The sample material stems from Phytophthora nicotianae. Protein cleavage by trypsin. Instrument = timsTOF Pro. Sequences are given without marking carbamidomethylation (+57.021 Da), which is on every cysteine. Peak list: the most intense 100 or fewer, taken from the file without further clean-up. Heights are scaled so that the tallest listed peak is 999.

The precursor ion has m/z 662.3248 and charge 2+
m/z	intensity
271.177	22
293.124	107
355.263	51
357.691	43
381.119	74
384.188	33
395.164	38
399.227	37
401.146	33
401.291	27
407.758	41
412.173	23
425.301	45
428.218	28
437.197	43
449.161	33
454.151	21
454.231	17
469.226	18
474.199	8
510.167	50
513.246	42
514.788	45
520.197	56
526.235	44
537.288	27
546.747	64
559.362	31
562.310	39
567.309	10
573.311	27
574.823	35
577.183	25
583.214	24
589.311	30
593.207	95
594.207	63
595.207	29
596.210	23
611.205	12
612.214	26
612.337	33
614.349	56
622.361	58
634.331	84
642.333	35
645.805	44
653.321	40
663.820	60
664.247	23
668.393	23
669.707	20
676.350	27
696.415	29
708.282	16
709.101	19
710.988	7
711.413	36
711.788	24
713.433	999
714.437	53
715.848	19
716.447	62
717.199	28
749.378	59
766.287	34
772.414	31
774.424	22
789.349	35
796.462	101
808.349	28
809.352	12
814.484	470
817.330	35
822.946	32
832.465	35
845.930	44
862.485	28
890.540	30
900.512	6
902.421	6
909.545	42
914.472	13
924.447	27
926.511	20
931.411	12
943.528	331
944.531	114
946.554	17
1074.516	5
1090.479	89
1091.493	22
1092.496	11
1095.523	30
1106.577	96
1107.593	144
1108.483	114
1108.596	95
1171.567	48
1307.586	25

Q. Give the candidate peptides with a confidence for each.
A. GCYETPGGTILR
Reliability: 99%

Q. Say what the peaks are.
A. 271.177 y2-NH3 | 381.119 b3 | 399.227 y8-NH3^2+ | 401.291 y3 | 510.167 b4 | 559.362 y5 | 593.207 b5-H2O | 594.207 b5-H2O isotope | 595.207 b5-H2O 2nd isotope | 596.210 b5-H2O 3rd isotope | 611.205 b5 | 653.321 parent-H2O^2+ | 696.415 y7-NH3 | 708.282 b6 | 713.433 y7 | 714.437 y7 isotope | 796.462 y8-H2O | 814.484 y8 | 926.511 y9-NH3 | 943.528 y9 | 944.531 y9 isotope | 1106.577 y10

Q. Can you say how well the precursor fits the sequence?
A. Referenced to the computed m/z of 662.3217, the error is +4.7 ppm.

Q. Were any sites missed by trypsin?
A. No, none.

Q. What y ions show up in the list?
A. y3, y5, y7, y8, y9 and y10.